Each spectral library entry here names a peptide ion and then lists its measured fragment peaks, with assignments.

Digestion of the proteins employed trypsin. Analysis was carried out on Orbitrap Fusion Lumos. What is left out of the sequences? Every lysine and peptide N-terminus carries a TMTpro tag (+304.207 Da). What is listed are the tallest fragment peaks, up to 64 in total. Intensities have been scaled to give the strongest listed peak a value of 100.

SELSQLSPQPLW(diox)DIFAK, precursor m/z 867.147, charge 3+
115.0863 8
183.1485 13 int(PL-CO)
211.1438 8 int(PL)
216.0976 4 int(SQ)
226.1179 36 int(PQ)
226.8127 10
226.8285 16
228.1700 4
230.1691 3
233.1802 4
305.2145 6 whole tag
313.1489 4 int(SPQ)
317.6893 7
334.1022 7 int(W(diox)D)
352.2015 9
361.2063 8
388.2871 4
392.2464 8 b1
401.2173 5
416.2294 6
419.1914 4
429.2119 23 int(PLW(diox))
436.2535 6 int(PQPL)
447.1856 7 int(LW(diox)D)
451.3193 61 y1
481.7772 6
516.2427 4
521.2888 33 b2
521.3417 4
522.3558 76 y2
525.2928 6
544.2383 57 int(PLW(diox)D)
606.3768 7 a3
629.3271 14
634.3728 42 b3
657.3214 11 int(PLW(diox)DI)
663.3734 21 y8²⁺
669.4238 100 y3
703.3932 11 b4-H2O
721.4036 28 b4
738.4297 7
767.9166 4
769.3510 8 int(PQPLW(diox)D)
775.9272 4 y10²⁺
776.4252 4 y10²⁺ 13C
782.5065 24 y4
804.3878 4 int(PLW(diox)DIF)
821.4658 12 a5
831.4500 16 b5-H2O
848.4570 4
849.4619 70 b5
897.5330 16 y5
934.5463 6 a6
944.5306 3 b6-H2O
962.5446 44 b6
1021.5839 11 a7
1031.5674 27 b7-H2O
1049.5765 72 b7
1098.5792 6 y6-NH3
1115.6034 17 y6
1246.6970 5 a9
1274.6832 23 b9
1325.7413 29 y8
1550.8481 4 y10
Match confidence: 90%